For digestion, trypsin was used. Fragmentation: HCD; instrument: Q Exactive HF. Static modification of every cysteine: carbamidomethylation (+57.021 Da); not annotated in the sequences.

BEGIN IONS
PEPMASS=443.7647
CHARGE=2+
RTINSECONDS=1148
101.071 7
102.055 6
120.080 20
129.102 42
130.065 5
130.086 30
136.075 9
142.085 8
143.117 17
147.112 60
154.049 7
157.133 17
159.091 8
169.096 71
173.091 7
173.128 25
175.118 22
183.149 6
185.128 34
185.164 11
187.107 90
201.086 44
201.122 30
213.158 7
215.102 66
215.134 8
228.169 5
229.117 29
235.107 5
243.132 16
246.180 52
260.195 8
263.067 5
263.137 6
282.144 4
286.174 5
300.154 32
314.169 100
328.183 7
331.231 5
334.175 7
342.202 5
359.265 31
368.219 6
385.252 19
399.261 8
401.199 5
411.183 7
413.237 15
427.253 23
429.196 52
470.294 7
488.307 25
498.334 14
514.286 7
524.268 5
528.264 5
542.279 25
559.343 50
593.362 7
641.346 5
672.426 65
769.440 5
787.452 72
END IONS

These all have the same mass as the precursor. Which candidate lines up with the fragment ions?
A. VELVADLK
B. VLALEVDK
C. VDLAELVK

Which one? C, VDLAELVK. b and y ions that find a matching peak: 5 for A, 3 for B and 11 for C.

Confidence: 99%
Identified fragments:
102.06: Imm-E
129.10: y1-18
130.09: y1-17
147.11: y1
157.13: LA-28 internal
173.09: AE-28 internal
185.13: LA internal
185.16: LV-28 internal
187.11: a2
201.09: AE internal
201.12: DL-28 internal
213.16: LV internal
215.10: b2
228.17: y2-18
229.12: DL internal
243.13: EL internal
246.18: y2
300.15: DLA internal
314.17: LAE internal
328.18: b3
342.20: ELV internal
359.27: y3
413.24: AELV internal
427.25: LAEL internal
429.20: DLAE internal
470.29: y4-18
488.31: y4
528.26: b5
559.34: y5
641.35: b6
672.43: y6
769.44: y7-18
787.45: y7